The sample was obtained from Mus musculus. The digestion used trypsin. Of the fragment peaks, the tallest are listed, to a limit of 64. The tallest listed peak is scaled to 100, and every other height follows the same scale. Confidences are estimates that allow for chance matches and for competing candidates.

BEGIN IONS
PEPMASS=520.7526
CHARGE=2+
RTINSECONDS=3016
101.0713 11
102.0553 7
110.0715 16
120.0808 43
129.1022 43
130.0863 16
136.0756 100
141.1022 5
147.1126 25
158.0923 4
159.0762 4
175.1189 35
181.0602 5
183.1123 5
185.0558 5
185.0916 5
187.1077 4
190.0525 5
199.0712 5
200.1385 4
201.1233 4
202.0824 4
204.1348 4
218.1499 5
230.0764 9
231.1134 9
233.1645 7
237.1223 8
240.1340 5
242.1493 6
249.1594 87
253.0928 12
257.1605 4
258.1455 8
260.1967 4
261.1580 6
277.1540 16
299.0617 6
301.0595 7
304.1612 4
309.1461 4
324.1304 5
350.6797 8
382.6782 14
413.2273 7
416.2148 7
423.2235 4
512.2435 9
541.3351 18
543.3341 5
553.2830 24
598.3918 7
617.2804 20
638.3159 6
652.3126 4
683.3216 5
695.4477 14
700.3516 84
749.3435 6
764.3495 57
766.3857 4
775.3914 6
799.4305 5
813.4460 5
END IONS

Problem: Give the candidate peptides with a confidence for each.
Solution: YIFGM(ox)THR
Confidence in the match: highly likely, 95%

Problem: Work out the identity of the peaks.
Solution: 175.1189 -> y1, 413.2273 -> y3, 617.2804 -> y5, 309.1461 -> y5++, 764.3495 -> y6, 382.6782 -> y6++, 277.1540 -> b2, 158.0923 -> y1-NH3, 553.2830 -> y5-CH4SO, 700.3516 -> y6-CH4SO, 350.6797 -> y6-CH4SO++, 249.1594 -> a2, 512.2435 -> prec-NH3++, 233.1645 -> internal-IF-CO, 261.1580 -> internal-IF, 110.0715 -> immonium H, 120.0808 -> immonium F, 136.0756 -> immonium Y

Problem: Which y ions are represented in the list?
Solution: y1, y3, y5 and y6.

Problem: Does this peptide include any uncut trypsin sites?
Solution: None.

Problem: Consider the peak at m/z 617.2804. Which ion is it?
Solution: The peak at m/z 617.2804 comes from y5, that is, the last 5 residues (GMTHR), charge 1+.

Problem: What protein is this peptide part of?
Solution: NADH dehydrogenase [ubiquinone] 1 alpha subcomplex subunit 9, mitochondrial (Ndufa9, Q9DC69), residues 279 to 286.